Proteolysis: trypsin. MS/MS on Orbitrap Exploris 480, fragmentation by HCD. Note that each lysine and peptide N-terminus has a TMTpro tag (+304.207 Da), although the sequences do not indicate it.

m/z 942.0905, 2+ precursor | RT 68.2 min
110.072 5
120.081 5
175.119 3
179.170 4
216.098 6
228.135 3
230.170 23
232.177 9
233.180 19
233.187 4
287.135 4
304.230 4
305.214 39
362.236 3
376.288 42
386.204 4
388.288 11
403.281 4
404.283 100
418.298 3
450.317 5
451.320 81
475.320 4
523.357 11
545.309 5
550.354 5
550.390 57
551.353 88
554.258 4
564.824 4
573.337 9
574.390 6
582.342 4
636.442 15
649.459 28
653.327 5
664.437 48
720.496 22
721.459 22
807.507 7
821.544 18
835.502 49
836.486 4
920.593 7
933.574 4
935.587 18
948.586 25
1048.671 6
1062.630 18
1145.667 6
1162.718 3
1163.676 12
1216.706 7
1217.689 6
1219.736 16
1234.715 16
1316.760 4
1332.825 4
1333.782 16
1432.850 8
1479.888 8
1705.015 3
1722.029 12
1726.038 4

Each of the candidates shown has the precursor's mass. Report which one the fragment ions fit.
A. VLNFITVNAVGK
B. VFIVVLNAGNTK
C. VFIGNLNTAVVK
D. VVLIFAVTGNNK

C

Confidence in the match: 99%
Marked peaks: 120.081 = imm(F) | 216.098 = internal-NT | 228.135 = internal-NL | 287.135 = internal-NTA | 305.214 = whole tag | 376.288 = a1+ | 386.204 = internal-NTAV | 404.283 = b1+ | 451.320 = y1+ | 523.357 = a2+ | 550.390 = y2+ | 551.353 = b2+ | 636.442 = a3+ | 649.459 = y3+ | 664.437 = b3+ | 720.496 = y4+ | 721.459 = b4+ | 807.507 = a5+ | 821.544 = y5+ | 835.502 = b5+ | 920.593 = a6+ | 933.574 = prec-NH3++ | 935.587 = y6+ | 948.586 = b6+ | 1048.671 = y7+ | 1062.630 = b7+ | 1145.667 = b8-H2O+ | 1162.718 = y8+ | 1163.676 = b8+ | 1216.706 = b9-H2O+ | 1217.689 = b9-NH3+ | 1219.736 = y9+ | 1234.715 = b9+ | 1316.760 = b10-NH3+ | 1332.825 = y10+ | 1333.782 = b10+ | 1432.850 = b11+ | 1479.888 = y11+